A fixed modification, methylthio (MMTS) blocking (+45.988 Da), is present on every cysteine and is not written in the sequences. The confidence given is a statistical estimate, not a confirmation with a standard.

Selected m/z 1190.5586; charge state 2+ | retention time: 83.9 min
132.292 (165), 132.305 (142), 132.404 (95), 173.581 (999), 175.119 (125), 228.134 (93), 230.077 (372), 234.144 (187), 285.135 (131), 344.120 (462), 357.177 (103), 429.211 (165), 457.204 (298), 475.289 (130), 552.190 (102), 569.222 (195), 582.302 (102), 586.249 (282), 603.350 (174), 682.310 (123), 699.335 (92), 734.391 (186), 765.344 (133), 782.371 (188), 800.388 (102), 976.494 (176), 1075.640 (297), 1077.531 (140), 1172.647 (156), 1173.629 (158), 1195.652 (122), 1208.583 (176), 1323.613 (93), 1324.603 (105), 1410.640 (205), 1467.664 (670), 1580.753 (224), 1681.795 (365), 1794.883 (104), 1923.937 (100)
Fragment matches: 228.134 int. NI, 230.077 b(2), 234.144 y(2), 344.120 b(3), 357.177 int. NIE, 429.211 a(4), 457.204 b(4), 475.289 y(4), 569.222 b(5)-NH3, 586.249 b(5), 603.350 y(5), 682.310 b(6)-NH3, 699.335 b(6), 734.391 y(6), 782.371 b(7)-H2O, 800.388 b(7), 976.494 y(8), 1077.531 y(9), 1208.583 y(10), 1323.613 y(11), 1410.640 y(12), 1467.664 y(13), 1580.753 y(14), 1681.795 y(15), 1794.883 y(16), 1923.937 y(17)
Top hit: DNNIEITLGSDMTNQMQQLSK
ID confidence: high
Elemental formula: C96H162N28O38S2 | Calculated mass: 2379.1046 Da | Error: -0.8 ppm | Matched intensity: 66% | Bonds covered: 16 of 20 | Protein's organism: Mus musculus | Observed mass: 2379.103 Da

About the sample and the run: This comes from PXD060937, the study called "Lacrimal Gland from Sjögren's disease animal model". The origin of the sample is Mus musculus. Lacrimal glands lysed in 8 M urea buffer, sonicated; 200 µg protein digested with trypsin/Lys-C on S-Trap; nanoLC (C18, 120 min gradient) on Orbitrap Fusion, DDA top-20 HCD, label-free quantitation. Sample details: material: lacrimal gland; strain: BALB/c; health: healthy control; time: 38 weeks of age; extract: urea lysate, S-Trap tryptic digest. Cleavage enzyme: trypsin. Instrument: Orbitrap Fusion ETD; fragmentation: HCD.